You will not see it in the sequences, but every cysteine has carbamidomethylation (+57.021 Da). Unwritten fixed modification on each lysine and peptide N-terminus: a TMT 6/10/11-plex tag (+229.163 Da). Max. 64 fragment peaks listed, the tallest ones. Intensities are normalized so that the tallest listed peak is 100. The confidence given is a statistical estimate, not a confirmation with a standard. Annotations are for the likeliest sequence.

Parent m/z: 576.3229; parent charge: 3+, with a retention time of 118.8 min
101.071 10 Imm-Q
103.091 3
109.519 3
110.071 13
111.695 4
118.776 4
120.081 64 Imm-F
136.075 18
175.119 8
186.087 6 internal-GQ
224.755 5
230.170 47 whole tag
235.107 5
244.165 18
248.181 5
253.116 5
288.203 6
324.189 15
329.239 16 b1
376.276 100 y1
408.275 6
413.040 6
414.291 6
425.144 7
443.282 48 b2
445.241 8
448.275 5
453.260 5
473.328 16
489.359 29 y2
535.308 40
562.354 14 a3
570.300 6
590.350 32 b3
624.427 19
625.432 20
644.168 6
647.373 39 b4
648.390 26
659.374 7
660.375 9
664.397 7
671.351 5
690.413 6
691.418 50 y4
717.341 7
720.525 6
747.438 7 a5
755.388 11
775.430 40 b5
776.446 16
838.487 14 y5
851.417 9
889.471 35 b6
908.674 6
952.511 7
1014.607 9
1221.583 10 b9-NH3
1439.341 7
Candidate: VNFGQNFDSLK [very strong]
Formula: C73[13C]8H125N17[15N]2O22 | Calculated mass: 1725.9456 Da | Precursor mass error: +0.8 ppm | Intensity explained: 58% | Bond coverage: 9 of 10 | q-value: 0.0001 | Protein: VWFA domain-containing protein (COL6A6, A0ABI7ZNB0) | Location: 592-602 | Protein's organism: Felis catus | Order not fixed by the main ion series: D8-S9

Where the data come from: In terms of species, the sample is from Felis catus. Recorded for this sample: material: kidney medulla. Proteins were cut into peptides with trypsin. What were the spectra measured on? Orbitrap Fusion Lumos.